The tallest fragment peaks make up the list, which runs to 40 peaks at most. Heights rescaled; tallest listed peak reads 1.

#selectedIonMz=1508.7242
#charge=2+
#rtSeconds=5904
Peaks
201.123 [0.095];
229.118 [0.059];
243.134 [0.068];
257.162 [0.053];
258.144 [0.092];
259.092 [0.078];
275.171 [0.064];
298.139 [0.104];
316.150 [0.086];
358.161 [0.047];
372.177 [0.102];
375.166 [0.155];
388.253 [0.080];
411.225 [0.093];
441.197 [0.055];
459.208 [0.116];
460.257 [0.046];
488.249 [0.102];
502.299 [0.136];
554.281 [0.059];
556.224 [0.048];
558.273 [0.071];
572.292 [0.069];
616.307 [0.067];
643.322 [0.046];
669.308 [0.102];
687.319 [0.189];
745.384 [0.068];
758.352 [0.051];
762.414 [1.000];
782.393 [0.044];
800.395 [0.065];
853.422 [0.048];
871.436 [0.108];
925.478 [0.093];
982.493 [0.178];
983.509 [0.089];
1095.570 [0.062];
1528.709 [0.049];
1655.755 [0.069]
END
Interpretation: DLSLEEIALDDFGASSEELGYPYNLQK - 99%
Modified residues: none | Formula: C134H202N30O49 | Explained intensity: 85% | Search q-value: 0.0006 | Species: Drosophila melanogaster | Neutral mass: 3015.434 Da | Order not shown by the fragments: D1-L2, L4-E5, L9-E18, P22-Y23, Q26-K27
Identified fragments:
762.414 → y6
687.319 → b6
982.493 → y8
375.166 → int PYN
502.299 → y4
459.208 → int SLEE
871.436 → b8
298.139 → b3-H2O
669.308 → b6-H2O
372.177 → int LEE
488.249 → int PYNL
201.123 → a2
925.478 → y7
411.225 → b4-H2O
258.144 → y2-NH3
316.150 → b3
388.253 → y3
259.092 → int EE
558.273 → b5
745.384 → y6-NH3
243.134 → int LE
616.307 → int PYNLQ
800.395 → b7
275.171 → y2
1095.570 → y9
229.118 → b2
257.162 → y2-H2O
853.422 → b8-H2O
782.393 → b7-H2O

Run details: The sample material stems from Drosophila melanogaster. Protein digestion was performed with trypsin. MS2 spectra: HCD, acquired on Q Exactive.